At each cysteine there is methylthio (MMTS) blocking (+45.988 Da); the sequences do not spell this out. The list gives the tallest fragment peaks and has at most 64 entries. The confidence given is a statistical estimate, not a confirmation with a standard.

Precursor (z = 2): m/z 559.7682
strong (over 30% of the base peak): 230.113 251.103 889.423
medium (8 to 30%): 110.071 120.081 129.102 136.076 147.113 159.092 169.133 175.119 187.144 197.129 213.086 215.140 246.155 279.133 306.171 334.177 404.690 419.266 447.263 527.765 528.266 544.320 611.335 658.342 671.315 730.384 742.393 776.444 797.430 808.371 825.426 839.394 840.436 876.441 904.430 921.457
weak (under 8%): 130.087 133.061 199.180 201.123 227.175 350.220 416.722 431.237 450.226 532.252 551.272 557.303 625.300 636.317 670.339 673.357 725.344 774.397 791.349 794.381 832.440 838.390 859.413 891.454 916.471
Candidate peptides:
* DSWGEIQQR, fairly confident
PTMs: none
Molecular formula: C47H71N15O17
Error: +5.9 ppm
Explained intensity: 11%
Bond coverage: 6 of 8
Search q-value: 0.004
Protein match: Brefeldin A-inhibited guanine nucleotide-exchange protein 2 (Arfgef2, Q7TSU1)
Organism: Rattus norvegicus
Neutral mass: 1117.522 Da
Interpreted peaks: 159.092 (Imm-W); 175.119 (y1); 431.237 (y3); 450.226 (y7-17^2+); 544.320 (y4); 673.357 (y5); 730.384 (y6); 916.471 (y7)

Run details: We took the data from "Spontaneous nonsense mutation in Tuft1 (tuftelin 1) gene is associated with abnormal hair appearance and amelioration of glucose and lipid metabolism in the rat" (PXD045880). Organism of origin: Rattus norvegicus. The sample: strain: BXH6 recombinant inbred; material: liver; genotype: Tuft1 nonsense mutant. Peptides were generated by digestion with trypsin. Fragmentation: HCD; instrument: Orbitrap Exploris 480.